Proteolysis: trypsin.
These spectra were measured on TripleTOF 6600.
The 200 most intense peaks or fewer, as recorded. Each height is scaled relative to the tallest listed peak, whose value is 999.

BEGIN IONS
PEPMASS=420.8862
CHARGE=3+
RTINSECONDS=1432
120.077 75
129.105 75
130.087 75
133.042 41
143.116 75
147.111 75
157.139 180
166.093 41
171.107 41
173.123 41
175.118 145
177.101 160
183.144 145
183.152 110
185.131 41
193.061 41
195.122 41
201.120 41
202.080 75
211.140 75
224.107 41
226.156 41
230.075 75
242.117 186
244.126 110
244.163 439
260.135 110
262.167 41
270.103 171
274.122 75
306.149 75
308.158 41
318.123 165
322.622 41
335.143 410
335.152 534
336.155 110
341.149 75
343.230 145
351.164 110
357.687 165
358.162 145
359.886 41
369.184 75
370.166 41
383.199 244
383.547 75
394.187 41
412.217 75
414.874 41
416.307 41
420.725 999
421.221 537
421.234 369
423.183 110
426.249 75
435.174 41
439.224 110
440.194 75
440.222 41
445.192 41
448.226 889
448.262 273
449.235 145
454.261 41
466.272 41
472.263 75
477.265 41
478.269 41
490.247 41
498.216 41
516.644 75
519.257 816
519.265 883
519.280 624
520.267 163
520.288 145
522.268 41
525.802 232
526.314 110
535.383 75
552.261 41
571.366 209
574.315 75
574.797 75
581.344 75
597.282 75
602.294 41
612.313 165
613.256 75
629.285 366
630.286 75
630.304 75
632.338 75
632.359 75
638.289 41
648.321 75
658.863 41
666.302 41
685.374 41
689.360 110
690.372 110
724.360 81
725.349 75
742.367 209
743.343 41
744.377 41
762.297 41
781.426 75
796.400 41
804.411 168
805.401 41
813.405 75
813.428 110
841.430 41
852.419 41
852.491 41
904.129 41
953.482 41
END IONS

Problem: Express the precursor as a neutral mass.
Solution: 1259.637 Da, obtained as 3 × (m/z − 1.00728).

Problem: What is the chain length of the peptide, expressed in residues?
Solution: It contains 11 residues.

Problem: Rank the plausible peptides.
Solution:
#1 NDKVN[+0.9840]GLALC[+57.0215]R	98%

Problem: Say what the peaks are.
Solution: 175.118 [y1], 335.152 [y2], 448.226 [y3], 519.265 [y4], 260.135 [y4^2], 632.359 [y5], 689.360 [y6], 804.411 [y7], 230.075 [b2], 358.162 [b3], 629.285 [b6], 742.367 [b7], 813.405 [b8], 318.123 [y2-NH3], 308.158 [y5-NH3^2], 394.187 [y7-NH3^2], 341.149 [b3-NH3], 439.224 [b4-H2O], 440.222 [b4-NH3], 306.149 [b6-H2O^2], 724.360 [b7-H2O], 725.349 [b7-NH3], 796.400 [b8-NH3], 202.080 [a2], 414.874 [precursor-H2O^3], 133.042 [imm. C(cam)], 336.155 [y2 isotope], 449.235 [y3 isotope], 520.267 [y4 isotope], 630.286 [b6 isotope], 805.401 [y7 isotope]